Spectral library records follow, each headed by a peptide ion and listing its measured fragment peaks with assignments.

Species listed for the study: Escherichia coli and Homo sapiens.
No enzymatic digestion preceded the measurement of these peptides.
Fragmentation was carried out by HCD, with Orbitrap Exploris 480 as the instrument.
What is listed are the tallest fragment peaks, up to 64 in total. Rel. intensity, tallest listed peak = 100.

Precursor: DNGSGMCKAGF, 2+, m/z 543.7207
110.071 33
120.081 48 immonium F
129.102 100
132.102 6
134.994 5
136.076 71
143.118 6
156.077 14
166.086 24 y1
167.020 6
171.113 14
173.129 6
185.056 9
187.144 21
201.088 9
201.124 30
202.083 8 a2
212.067 6 b2-H2O
213.051 7 b2-NH3
215.140 6
223.108 8 y2
226.156 9
229.118 6
230.078 19 b2
232.111 9
237.123 13
240.135 5
267.110 7
272.160 6
287.099 7 b3
311.099 9
329.110 7
407.762 5
422.239 7 y4
487.759 5
491.209 9
494.273 8
504.280 7
515.296 8
525.245 15 y5
526.272 5
535.295 5
551.295 13
575.317 15
635.255 6
652.341 18
654.403 6
655.406 9
656.278 6 y6
713.305 20 y7
722.382 8
741.430 5
742.348 18
760.350 7
800.337 7 y8
815.402 8
816.421 5
828.404 11
856.453 7
857.452 12
873.462 12
916.461 5
956.483 5
973.473 12
Probability: 0.99

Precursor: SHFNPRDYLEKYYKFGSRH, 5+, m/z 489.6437
110.071 41 immonium H
120.081 54 immonium F
129.103 100
132.102 14
136.076 46 immonium Y
156.077 7 y1
157.134 75
159.092 9
159.113 12
166.086 6
182.081 8
185.129 15
197.104 7 a2
201.124 6
208.072 7
225.099 29 b2
240.135 8
395.752 7
401.562 8
439.004 13
439.258 13
443.506 37
443.758 39
456.231 20 y4
460.272 6
472.438 7
472.640 7
486.237 6 precursor-NH3^5
509.232 12 b8++
525.259 8
525.512 7
529.265 11 y8++
548.285 7 internal RDYL
553.315 8
555.783 8
556.031 8
558.655 6
563.373 9
565.768 7 b9++
569.342 8
578.785 7
579.039 9
585.000 7
585.336 8
590.307 7
591.006 68
593.315 8 y9++
601.839 13
603.299 20 y5
605.323 6
608.325 6
612.785 14
613.278 7
630.292 8 b10++
649.311 6 y10-NH3++
653.678 7 y15+++
654.000 8
667.865 7
731.393 8 y6
744.919 6
745.424 8
790.496 25
846.403 7
919.538 12
Probability: 0.99

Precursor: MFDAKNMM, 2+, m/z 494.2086
110.071 38
120.081 44 immonium F
127.087 5
129.102 100
130.066 3
132.082 4
132.102 10
136.076 21
143.118 4
150.058 6 y1
155.082 16
157.097 6
157.133 5
159.092 8
171.077 4
171.113 4
173.129 4
183.149 5
186.124 3
200.140 6
201.123 6
206.100 15
226.155 4
240.134 4
251.122 36 a2
254.150 4
258.144 5
310.178 5
315.167 5 internal DAK
327.165 4
412.184 3
429.210 5 internal DAKN
449.888 4
469.229 4
469.732 6
484.252 4
523.240 4 y4
553.356 5
554.792 6
559.052 3
560.247 5
576.276 6
594.273 5 y5
613.304 5
625.803 5
626.312 3
666.439 5
667.438 6
669.294 4
670.300 4
683.380 3
691.351 6
699.313 6
700.305 4
707.315 8 b6
709.299 9 y6
800.396 13
801.397 15
806.356 5
807.358 6
856.362 6 y7
937.456 10
938.456 17
993.462 4
Probability: 0.99